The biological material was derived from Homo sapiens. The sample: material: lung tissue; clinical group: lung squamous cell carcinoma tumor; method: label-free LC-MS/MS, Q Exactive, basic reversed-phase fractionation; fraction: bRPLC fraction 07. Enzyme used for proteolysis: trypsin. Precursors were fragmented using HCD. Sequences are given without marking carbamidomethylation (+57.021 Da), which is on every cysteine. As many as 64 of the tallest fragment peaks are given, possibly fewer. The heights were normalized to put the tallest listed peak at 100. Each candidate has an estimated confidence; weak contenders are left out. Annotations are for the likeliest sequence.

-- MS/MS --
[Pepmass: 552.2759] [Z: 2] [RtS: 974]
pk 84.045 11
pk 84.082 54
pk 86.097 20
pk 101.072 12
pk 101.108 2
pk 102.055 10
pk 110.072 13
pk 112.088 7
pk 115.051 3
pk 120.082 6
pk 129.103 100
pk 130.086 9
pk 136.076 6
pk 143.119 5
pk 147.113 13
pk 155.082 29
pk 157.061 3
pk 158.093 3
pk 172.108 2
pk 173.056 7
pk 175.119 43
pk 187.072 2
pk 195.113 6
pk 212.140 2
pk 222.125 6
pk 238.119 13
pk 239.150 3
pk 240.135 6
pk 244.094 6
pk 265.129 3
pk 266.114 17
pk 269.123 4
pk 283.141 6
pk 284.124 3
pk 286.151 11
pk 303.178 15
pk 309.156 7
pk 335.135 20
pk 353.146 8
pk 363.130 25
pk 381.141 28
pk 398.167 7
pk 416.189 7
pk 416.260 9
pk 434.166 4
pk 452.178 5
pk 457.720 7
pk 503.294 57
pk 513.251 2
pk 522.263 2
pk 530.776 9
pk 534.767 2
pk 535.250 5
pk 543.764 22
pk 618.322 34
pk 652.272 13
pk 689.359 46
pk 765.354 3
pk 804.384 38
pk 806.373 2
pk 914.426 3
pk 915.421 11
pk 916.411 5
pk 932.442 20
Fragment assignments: {"175.119": "y(1) +R", "303.178": "y(2) +Q", "416.260": "y(3) +L", "503.294": "y(4) +S", "618.322": "y(5) +D", "689.359": "y(6) +A", "804.384": "y(7) +D", "932.442": "y(8) +Q", "172.108": "b(1) +(+43.01)-K", "158.093": "y(1)-NH3", "286.151": "y(2)-NH3", "914.426": "y(8)-H2O", "915.421": "y(8)-NH3", "457.720": "y(8)-H2O^2", "283.141": "b(2)-NH3", "398.167": "b(3)-NH3", "543.764": "prec-NH3^2", "187.072": "internal-DA", "244.094": "internal-QD", "84.045": "immonium Q-NH3", "84.082": "immonium K-NH3", "86.097": "immonium L/I", "101.072": "immonium Q", "101.108": "immonium K", "112.088": "immonium R-NH3"}
Suggested sequence: (+43.01)-KQDADSLQR (prob. 99%)
Modified residues: carbamylation on the N-terminus
Calculated mass: 1102.5367 Da
Precursor error: +0.5 ppm
Matched intensity: 52%
Bond coverage: 8 of 8
Protein: Farnesyl pyrophosphate synthase (FDPS, P14324)
Position in protein: 142-150
Protein's organism: Homo sapiens
Observed mass: 1102.537 Da
Residues whose order the peaks leave open: none